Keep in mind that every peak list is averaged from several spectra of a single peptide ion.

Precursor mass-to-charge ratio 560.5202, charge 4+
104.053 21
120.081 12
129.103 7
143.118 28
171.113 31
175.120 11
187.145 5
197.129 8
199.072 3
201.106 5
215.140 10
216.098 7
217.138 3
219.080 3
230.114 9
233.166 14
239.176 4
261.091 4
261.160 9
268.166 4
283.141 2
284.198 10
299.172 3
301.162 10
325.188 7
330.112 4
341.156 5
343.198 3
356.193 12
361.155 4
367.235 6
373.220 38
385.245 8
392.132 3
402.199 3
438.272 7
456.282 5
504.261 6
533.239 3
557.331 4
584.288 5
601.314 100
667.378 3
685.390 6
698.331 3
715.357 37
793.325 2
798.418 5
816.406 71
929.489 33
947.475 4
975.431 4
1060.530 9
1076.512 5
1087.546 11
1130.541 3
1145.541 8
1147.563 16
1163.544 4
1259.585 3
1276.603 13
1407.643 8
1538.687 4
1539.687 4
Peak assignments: 175.120 y1 +R, 373.220 y3 +PT, 504.261 y4 +M, 601.314 y5 +P, 301.162 y5++, 715.357 y6 +N, 816.406 y7 +T, 929.489 y8 +I, 1060.530 y9 +M, 1147.563 y10 +S, 1276.603 y11 +E, 1407.643 y12 +M, 171.113 b2 +AV, 284.198 b3 +I, 385.245 b4 +T, 456.282 b5 +A, 557.331 b6 +T, 685.390 b7 +Q, 356.193 y3-NH3, 584.288 y5-NH3, 698.331 y6-NH3, 1130.541 y10-NH3, 1259.585 y11-NH3, 367.235 b4-H2O, 438.272 b5-H2O, 667.378 b7-H2O, 143.118 a2, 187.145 internal-IT-CO, 197.129 internal-IT-H2O, 215.140 internal-IT, 216.098 internal-TN, 219.080 internal-SM, 230.114 internal-TQ, 261.091 internal-ME, 402.199 internal-TATQ, 104.053 imm M
Sequence: AVITATQM[Oxidation]MESMITNPMPTR - 75%; else AVITATQMM[Oxidation]ESMITNPMPTR - 20%
Source protein: Pyruvate kinase II (pykA, P21599)
Residues: 279-298

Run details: Organism of origin: Escherichia coli. Fragmented using HCD.